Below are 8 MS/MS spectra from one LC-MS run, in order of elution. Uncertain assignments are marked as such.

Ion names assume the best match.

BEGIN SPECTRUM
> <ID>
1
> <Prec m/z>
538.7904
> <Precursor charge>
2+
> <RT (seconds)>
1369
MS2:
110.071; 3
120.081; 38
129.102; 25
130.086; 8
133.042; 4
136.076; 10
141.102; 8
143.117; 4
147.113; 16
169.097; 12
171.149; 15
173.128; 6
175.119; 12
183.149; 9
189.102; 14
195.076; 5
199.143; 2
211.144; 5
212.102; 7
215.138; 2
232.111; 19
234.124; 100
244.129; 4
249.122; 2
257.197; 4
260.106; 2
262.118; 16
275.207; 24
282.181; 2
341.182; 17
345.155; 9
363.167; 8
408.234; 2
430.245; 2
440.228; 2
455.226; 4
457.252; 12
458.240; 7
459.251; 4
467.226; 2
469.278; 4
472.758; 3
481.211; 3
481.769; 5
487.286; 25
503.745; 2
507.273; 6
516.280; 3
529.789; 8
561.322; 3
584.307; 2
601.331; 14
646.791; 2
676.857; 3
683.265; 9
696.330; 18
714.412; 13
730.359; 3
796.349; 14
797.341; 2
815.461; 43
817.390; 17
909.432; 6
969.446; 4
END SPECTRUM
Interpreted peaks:
| m/z | ion |
|---|---|
| 147.113 | y1+ +K |
| 275.207 | y2+ +K |
| 487.286 | y4+ +PD |
| 601.331 | y5+ +N |
| 714.412 | y6+ +L |
| 815.461 | y7+ +T |
| 408.234 | y7++ |
| 481.769 | y8++ +F |
| 262.118 | b2+ +(cam)-GF |
| 363.167 | b3+ +T |
| 129.102 | y1-H2O+ |
| 130.086 | y1-NH3+ |
| 257.197 | y2-H2O+ |
| 469.278 | y4-H2O+ |
| 584.307 | y5-NH3+ |
| 472.758 | y8-H2O++ |
| 345.155 | b3-H2O+ |
| 458.240 | b4-H2O+ |
| 234.124 | a2+ |
| 529.789 | parent-H2O++ |
| 212.102 | int(NP) |
| 215.138 | int(TL) |
| 244.129 | int(DK) |
| 249.122 | int(FT) |
| 341.182 | int(PDK) |
| 455.226 | int(NPDK) |
| 120.081 | imm(F) |
Sequence: (cam)-GFTLNPDKK, 85%
Intensity explained: 62% | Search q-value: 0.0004 | Taxon: Homo sapiens

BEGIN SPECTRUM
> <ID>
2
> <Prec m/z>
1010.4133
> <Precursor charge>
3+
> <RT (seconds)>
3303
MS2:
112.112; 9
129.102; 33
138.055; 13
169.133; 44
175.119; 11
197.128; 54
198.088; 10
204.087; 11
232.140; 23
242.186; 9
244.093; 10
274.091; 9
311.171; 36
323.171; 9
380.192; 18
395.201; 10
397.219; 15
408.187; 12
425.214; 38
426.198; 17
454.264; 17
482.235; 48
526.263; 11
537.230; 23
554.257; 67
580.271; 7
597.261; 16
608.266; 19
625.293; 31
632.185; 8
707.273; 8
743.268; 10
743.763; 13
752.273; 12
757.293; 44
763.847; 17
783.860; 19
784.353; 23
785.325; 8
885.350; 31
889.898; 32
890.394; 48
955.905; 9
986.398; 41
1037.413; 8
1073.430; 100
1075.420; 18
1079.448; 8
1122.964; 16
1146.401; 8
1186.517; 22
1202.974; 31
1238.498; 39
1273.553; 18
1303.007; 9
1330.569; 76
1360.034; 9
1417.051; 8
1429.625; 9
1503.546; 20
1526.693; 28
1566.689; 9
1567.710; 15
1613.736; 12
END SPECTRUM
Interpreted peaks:
| m/z | ion |
|---|---|
| 175.119 | y1+ +R |
| 232.140 | y2+ +G |
| 395.201 | y3+ +Y |
| 482.235 | y4+ +S |
| 597.261 | y5+ +D |
| 757.293 | y6+ +C(cam) |
| 885.350 | y7+ +Q |
| 986.398 | y8+ +T |
| 1073.430 | y9+ +S |
| 1186.517 | y10+ +L |
| 1273.553 | y11+ +S |
| 1330.569 | y12+ +G |
| 1429.625 | y13+ +V |
| 1526.693 | y14+ +P |
| 763.847 | y14++ |
| 1613.736 | y15+ +S |
| 955.905 | y17++ +HC(cam) |
| 1079.448 | y19++ +SC(cam) |
| 1122.964 | y20++ +S |
| 1202.974 | y21++ +C(cam) |
| 1238.498 | y22++ +A |
| 1303.007 | y23++ +E |
| 1360.034 | y24++ +N |
| 1417.051 | y25++ +N |
| 197.128 | b2+ +(+26)-LG |
| 311.171 | b3+ +N |
| 425.214 | b4+ +N |
| 554.257 | b5+ +E |
| 625.293 | b6+ +A |
| 785.325 | b7+ +C(cam) |
| 1503.546 | b13+ |
| 752.273 | b13++ |
| 408.187 | b4-NH3+ |
| 608.266 | b6-NH3+ |
| 743.268 | b13-H2O++ |
| 743.763 | b13-NH3++ |
| 112.112 | a1+ |
| 169.133 | a2+ |
| 397.219 | a4+ |
| 526.263 | a5+ |
| 244.093 | int(NE) |
| 454.264 | int(PVGSL) |
Sequence: (+26)-LGNNEAC(cam)SSC(cam)HC(cam)SPVGSLSTQC(cam)DSYGR, 90%
Intensity explained: 75% | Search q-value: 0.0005 | Taxon: Homo sapiens

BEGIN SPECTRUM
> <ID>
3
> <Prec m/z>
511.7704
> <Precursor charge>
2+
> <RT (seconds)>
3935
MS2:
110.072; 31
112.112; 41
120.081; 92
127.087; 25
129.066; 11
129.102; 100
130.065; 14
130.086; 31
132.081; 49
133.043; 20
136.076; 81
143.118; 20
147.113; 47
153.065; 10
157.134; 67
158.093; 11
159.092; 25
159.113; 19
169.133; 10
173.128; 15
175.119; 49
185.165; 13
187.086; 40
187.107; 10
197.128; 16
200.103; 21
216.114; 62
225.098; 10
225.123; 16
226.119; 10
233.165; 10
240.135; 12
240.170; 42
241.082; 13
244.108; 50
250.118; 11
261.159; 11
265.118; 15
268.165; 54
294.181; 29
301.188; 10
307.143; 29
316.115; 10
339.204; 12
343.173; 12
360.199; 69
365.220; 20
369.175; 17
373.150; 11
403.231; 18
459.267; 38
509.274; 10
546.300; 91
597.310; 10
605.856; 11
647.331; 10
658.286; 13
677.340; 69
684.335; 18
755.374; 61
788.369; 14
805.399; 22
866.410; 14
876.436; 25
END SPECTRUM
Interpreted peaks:
| m/z | ion |
|---|---|
| 147.113 | y1+ +K |
| 294.181 | y2+ +F |
| 365.220 | y3+ +A |
| 597.310 | y5+ +TM |
| 684.335 | y6+ +S |
| 755.374 | y7+ +A |
| 268.165 | b2+ +(+26)-IQ |
| 339.204 | b3+ +A |
| 876.436 | b8+ |
| 129.102 | y1-H2O+ |
| 130.086 | y1-NH3+ |
| 866.410 | y8-NH3+ |
| 509.274 | b5-H2O+ |
| 112.112 | a1+ |
| 240.170 | a2+ |
| 120.081 | imm(F) |
Sequence: (+26)-IQASTMAFK, 90%
Intensity explained: 33% | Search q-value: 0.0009 | Taxon: Homo sapiens

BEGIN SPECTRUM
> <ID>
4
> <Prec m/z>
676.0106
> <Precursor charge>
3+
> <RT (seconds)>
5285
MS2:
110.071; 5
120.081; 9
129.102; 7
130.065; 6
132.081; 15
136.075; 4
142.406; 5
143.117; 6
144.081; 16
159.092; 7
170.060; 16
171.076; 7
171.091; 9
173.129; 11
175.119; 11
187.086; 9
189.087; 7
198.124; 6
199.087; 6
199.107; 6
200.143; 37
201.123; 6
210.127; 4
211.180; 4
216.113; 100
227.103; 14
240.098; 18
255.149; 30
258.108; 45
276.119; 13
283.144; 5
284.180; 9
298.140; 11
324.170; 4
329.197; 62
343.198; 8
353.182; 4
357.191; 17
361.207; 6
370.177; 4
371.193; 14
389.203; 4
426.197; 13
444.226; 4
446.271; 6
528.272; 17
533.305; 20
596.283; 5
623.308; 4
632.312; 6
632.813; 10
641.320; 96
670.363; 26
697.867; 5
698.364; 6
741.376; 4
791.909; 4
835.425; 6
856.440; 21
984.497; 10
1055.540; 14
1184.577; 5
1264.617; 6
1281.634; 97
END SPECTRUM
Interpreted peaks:
| m/z | ion |
|---|---|
| 175.119 | y1+ +R |
| 446.271 | y4+ +SLA |
| 533.305 | y5+ +S |
| 670.363 | y6+ +H |
| 856.440 | y7+ +W |
| 984.497 | y8+ +Q |
| 1055.540 | y9+ +A |
| 528.272 | y9++ |
| 1184.577 | y10+ +E |
| 1281.634 | y11+ +P |
| 641.320 | y11++ |
| 697.867 | y12++ +I |
| 741.376 | y13++ +S |
| 791.909 | y14++ +T |
| 835.425 | y15++ +S |
| 357.191 | b2+ +(cam)-WL |
| 444.226 | b3+ +S |
| 632.312 | b5+ +TS |
| 1264.617 | y11-NH3+ |
| 632.813 | y11-NH3++ |
| 216.113 | a1+ |
| 329.197 | a2+ |
| 171.076 | int(ST-H2O) |
| 173.129 | int(LS-CO) |
| 189.087 | int(ST) |
| 199.107 | int(PE-CO) |
| 201.123 | int(LS) |
| 227.103 | int(PE) |
| 258.108 | int(STS-H2O) |
| 276.119 | int(STS) |
| 298.140 | int(PEA) |
| 389.203 | int(LSTS) |
| 426.197 | int(PEAQ) |
| 110.071 | imm(H) |
| 159.092 | imm(W) |
| 698.364 | y12++ isotope |
Sequence: (cam)-WLSTSIPEAQWHSSLAR, 40%

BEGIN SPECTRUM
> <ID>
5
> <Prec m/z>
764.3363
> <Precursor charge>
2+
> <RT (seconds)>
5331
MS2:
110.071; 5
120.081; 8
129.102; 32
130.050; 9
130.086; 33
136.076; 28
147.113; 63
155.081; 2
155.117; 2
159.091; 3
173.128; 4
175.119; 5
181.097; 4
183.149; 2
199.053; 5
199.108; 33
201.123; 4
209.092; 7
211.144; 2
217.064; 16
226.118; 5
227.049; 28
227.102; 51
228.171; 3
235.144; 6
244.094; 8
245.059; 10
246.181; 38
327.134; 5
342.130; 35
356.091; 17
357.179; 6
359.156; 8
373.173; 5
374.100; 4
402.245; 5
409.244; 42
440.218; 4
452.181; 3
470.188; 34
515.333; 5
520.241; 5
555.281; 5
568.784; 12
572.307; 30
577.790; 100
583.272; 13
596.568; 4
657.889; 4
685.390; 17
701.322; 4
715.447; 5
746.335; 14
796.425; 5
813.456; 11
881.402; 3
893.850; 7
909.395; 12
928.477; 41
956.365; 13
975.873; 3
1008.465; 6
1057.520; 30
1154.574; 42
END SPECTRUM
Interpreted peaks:
| m/z | ion |
|---|---|
| 147.113 | y1+ +K |
| 246.181 | y2+ +V |
| 409.244 | y3+ +Y |
| 572.307 | y4+ +Y |
| 685.390 | y5+ +L |
| 813.456 | y6+ +Q |
| 928.477 | y7+ +D |
| 1057.520 | y8+ +E |
| 1154.574 | y9+ +P |
| 577.790 | y9++ |
| 245.059 | b2+ +C(pyrocam)T |
| 374.100 | b3+ +E |
| 956.365 | b8+ |
| 129.102 | y1-H2O+ |
| 130.086 | y1-NH3+ |
| 228.171 | y2-H2O+ |
| 555.281 | y4-NH3+ |
| 796.425 | y6-NH3+ |
| 568.784 | y9-H2O++ |
| 227.049 | b2-H2O+ |
| 356.091 | b3-H2O+ |
| 217.064 | a2+ |
| 199.108 | int(EP-CO) |
| 209.092 | int(EP-H2O) |
| 227.102 | int(EP) |
| 244.094 | int(DQ) |
| 327.134 | int(YY) |
| 342.130 | int(PED) |
| 357.179 | int(DQL) |
| 440.218 | int(LYY) |
| 470.188 | int(PEDQ) |
| 520.241 | int(DQLY) |
| 583.272 | int(PEDQL) |
| 746.335 | int(PEDQLY) |
| 136.076 | imm(Y) |
Sequence: C(pyrocam)TEPEDQLYYVK, 75%

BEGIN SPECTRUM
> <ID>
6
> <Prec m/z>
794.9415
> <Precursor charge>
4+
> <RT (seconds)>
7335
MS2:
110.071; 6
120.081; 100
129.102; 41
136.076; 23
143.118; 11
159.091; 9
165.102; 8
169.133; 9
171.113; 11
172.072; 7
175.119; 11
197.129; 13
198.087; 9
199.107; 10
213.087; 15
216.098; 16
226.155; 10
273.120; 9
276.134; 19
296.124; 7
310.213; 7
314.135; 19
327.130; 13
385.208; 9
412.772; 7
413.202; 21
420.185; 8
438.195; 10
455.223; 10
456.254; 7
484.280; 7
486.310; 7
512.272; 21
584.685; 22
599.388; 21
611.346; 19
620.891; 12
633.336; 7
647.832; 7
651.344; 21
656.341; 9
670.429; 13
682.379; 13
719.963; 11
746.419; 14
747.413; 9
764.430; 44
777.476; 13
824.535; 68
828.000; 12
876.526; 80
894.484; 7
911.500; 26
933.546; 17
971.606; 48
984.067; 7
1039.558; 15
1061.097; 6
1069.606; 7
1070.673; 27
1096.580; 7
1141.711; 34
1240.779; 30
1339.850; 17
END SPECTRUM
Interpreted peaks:
| m/z | ion |
|---|---|
| 175.119 | y1+ +R |
| 599.388 | y5+ |
| 824.535 | y7+ +PK |
| 412.772 | y7++ |
| 971.606 | y8+ +F |
| 486.310 | y8++ |
| 1070.673 | y9+ +V |
| 1141.711 | y10+ +A |
| 1240.779 | y11+ +V |
| 620.891 | y11++ |
| 1339.850 | y12+ +V |
| 670.429 | y12++ |
| 719.963 | y13++ +V |
| 777.476 | y14++ +D |
| 828.000 | y15++ +T |
| 876.526 | y16++ +P |
| 584.685 | y16+++ |
| 933.546 | y17++ +N |
| 984.067 | y18++ +T |
| 1069.606 | y20++ +GN |
| 213.087 | b2+ +(+26)-EG |
| 327.130 | b3+ +N |
| 455.223 | b4+ +K |
| 651.344 | b6+ +PV |
| 764.430 | b7+ +L |
| 911.500 | b8+ +F |
| 456.254 | b8++ |
| 1039.558 | b9+ +Q |
| 1096.580 | b10+ +G |
| 656.341 | b12++ +NT |
| 1061.097 | y20-NH3++ |
| 438.195 | b4-NH3+ |
| 633.336 | b6-H2O+ |
| 746.419 | b7-H2O+ |
| 647.832 | b12-NH3++ |
| 143.118 | int(VA-CO) |
| 169.133 | int(PV-CO) |
| 171.113 | int(VA) |
| 172.072 | int(GN) |
| 197.129 | int(PV) |
| 198.087 | int(NT-H2O) |
| 199.107 | int(PT) |
| 216.098 | int(NT) |
| 226.155 | int(KP) |
| 273.120 | int(GNT) |
| 276.134 | int(FQ) |
| 296.124 | int(PTD-H2O) |
| 310.213 | int(PVL) |
| 314.135 | int(PTD) |
| 413.202 | int(PTDV) |
| 512.272 | int(PTDVV) |
| 120.081 | imm(F) |
Sequence: (+26)-EGNKPVLFQGNTNPTDVVVAVFPKPLITR, 85%
Intensity explained: 86% | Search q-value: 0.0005 | Taxon: Homo sapiens

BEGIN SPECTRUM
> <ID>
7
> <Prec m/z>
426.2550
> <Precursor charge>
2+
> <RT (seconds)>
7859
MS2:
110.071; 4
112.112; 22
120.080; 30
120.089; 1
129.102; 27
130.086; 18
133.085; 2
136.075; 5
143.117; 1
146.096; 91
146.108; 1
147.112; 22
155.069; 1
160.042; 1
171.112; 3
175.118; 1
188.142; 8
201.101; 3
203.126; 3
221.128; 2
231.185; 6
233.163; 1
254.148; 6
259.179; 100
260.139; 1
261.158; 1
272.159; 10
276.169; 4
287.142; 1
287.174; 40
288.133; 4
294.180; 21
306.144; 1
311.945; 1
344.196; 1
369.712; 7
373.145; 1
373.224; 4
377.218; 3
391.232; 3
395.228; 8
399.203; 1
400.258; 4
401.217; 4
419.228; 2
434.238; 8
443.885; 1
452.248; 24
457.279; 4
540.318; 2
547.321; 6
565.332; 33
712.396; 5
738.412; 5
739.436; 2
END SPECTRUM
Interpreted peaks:
| m/z | ion |
|---|---|
| 147.112 | y1+ +K |
| 294.180 | y2+ +F |
| 395.228 | y3+ +T |
| 452.248 | y4+ +G |
| 565.332 | y5+ +I |
| 712.396 | y6+ +F |
| 287.174 | b2+ +(+26)-IF |
| 400.258 | b3+ +I |
| 457.279 | b4+ +G |
| 129.102 | y1-H2O+ |
| 130.086 | y1-NH3+ |
| 276.169 | y2-H2O+ |
| 377.218 | y3-H2O+ |
| 434.238 | y4-H2O+ |
| 547.321 | y5-H2O+ |
| 540.318 | b5-H2O+ |
| 112.112 | a1+ |
| 259.179 | a2+ |
| 143.117 | int(IG-CO) |
| 171.112 | int(IG) |
| 233.163 | int(FI-CO) |
| 254.148 | int(IGT-H2O) |
| 261.158 | int(FI) |
| 272.159 | int(IGT) |
| 288.133 | int(GTF-H2O) |
| 306.144 | int(GTF) |
| 419.228 | int(FIGT) |
| 120.080 | imm(F) |
Sequence: (+26)-IFIGTFK, 80%

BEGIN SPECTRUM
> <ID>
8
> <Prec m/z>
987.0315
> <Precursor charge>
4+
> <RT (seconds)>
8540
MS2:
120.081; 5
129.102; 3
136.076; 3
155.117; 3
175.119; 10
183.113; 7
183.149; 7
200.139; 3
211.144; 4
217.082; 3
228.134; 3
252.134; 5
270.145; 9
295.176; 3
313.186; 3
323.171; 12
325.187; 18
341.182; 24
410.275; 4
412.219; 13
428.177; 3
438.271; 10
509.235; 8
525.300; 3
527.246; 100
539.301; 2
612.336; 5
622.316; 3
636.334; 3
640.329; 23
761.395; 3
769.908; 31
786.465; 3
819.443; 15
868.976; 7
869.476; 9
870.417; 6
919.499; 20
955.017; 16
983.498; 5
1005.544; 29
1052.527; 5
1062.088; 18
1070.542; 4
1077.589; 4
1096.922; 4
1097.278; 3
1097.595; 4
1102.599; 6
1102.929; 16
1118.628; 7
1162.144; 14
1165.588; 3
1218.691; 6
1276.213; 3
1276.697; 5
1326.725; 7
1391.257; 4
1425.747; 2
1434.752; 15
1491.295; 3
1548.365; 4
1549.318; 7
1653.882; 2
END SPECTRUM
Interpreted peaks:
| m/z | ion |
|---|---|
| 175.119 | y1+ +R |
| 786.465 | y6+ |
| 769.908 | y13++ |
| 819.443 | y14++ +V |
| 868.976 | y15++ +V |
| 919.499 | y16++ +T |
| 955.017 | y17++ +A |
| 1005.544 | y18++ +T |
| 1062.088 | y19++ +L |
| 1118.628 | y20++ +L |
| 1162.144 | y21++ +S |
| 1218.691 | y22++ +L |
| 1326.725 | y24++ +TD |
| 1434.752 | y26++ +SE |
| 1491.295 | y27++ +I |
| 1102.599 | y30+++ +PIN |
| 183.113 | b2+ +(+26)-VG |
| 270.145 | b3+ +S |
| 341.182 | b4+ +A |
| 412.219 | b5+ +A |
| 527.246 | b6+ +D |
| 640.329 | b7+ +I |
| 1077.589 | b11+ |
| 200.139 | y3-NH3++ |
| 761.395 | y13-NH3++ |
| 1425.747 | y26-H2O++ |
| 252.134 | b3-H2O+ |
| 323.171 | b4-H2O+ |
| 509.235 | b6-H2O+ |
| 622.316 | b7-H2O+ |
| 155.117 | a2+ |
| 313.186 | a4+ |
| 612.336 | a7+ |
| 183.149 | int(IP-CO) |
| 211.144 | int(IP) |
| 217.082 | int(SE) |
| 228.134 | int(IN) |
| 325.187 | int(PIN) |
| 438.271 | int(IPIN) |
| 525.300 | int(PINIS) |
| 869.476 | y15++ isotope |
| 1102.929 | y30+++ isotope |
Sequence: (+26)-VGSAADIPINISETDLSLLTATVVPPSGREEPC(cam)LLKR, 90%
Intensity explained: 86% | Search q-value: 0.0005 | Taxon: Homo sapiens

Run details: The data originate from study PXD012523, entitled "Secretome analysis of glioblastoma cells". The origin of the sample is Homo sapiens. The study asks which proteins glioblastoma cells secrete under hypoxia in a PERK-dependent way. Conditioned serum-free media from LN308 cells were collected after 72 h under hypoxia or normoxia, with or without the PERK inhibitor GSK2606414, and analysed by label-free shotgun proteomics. Recorded for this sample: strain: LN308 glioblastoma cell line; material: conditioned medium (secretome); medium: serum-free DMEM; extract: ethanol-precipitated proteins, tryptic digest. Digestion was done with trypsin. Mass spectrometer: Q Exactive. Fragmentation method: HCD.